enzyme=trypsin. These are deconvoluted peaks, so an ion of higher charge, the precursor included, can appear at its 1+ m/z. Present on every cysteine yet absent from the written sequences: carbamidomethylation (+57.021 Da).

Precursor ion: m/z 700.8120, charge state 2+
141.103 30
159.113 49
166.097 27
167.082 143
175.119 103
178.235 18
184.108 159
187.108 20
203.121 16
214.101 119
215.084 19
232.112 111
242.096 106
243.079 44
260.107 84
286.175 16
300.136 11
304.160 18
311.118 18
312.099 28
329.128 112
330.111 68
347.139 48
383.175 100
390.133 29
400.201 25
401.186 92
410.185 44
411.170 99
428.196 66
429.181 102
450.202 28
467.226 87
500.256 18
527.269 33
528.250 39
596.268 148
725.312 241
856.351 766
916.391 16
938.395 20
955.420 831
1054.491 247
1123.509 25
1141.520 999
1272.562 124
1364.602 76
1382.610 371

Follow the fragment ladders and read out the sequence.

The precursor m/z of 700.8120 at charge 2+ translates to a neutral mass of 1399.609 Da.

y ions, from the C-terminus, starting at water plus a proton (19.018):
y1 175.119: +156.101 = R
y2 304.160: +129.041 = E
y3 467.226: +163.066 = Y
y4 596.268: +129.042 = E
y5 725.312: +129.044 = E
y6 856.351: +131.039 = M
y7 955.420: +99.069 = V
y8 1054.491: +99.071 = V
y9 1141.520: +87.029 = S
y10 1272.562: +131.042 = M
Remainder from the last y ion to MH+: 128.05 = Q

In the b series, reading runs from the N-terminus and begins at a proton (1.007):
b2 260.107: +259.100 = maybe C(+57.02) + V, or M + Q; order not shown
b3 347.139: +87.032 = S

The peptide QMSVVMEEYER is the match, with a theoretical mass of 1399.611 Da.

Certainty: near certain, 99%
Peak identities: y9 = 1141.520, y7 = 955.420, y6 = 856.351, y8 = 1054.491, y5 = 725.312, y4 = 596.268, y10 = 1272.562, b3-H2O = 329.128, a2 = 232.112, b2-H2O = 242.096, y1 = 175.119, b4-NH3 = 429.181, y3 = 467.226, b2 = 260.107, b3-NH3 = 330.111, b4-H2O = 428.196, internal SV-CO = 159.113, b3 = 347.139, b2-NH3 = 243.079, b5-NH3 = 528.250, b5-H2O = 527.269, internal MEE = 390.133, y3-NH3 = 450.202, y9-H2O = 1123.509, y7-NH3 = 938.395, internal SV = 187.108, y2 = 304.160, b8-H2O = 916.391, internal SVV = 286.175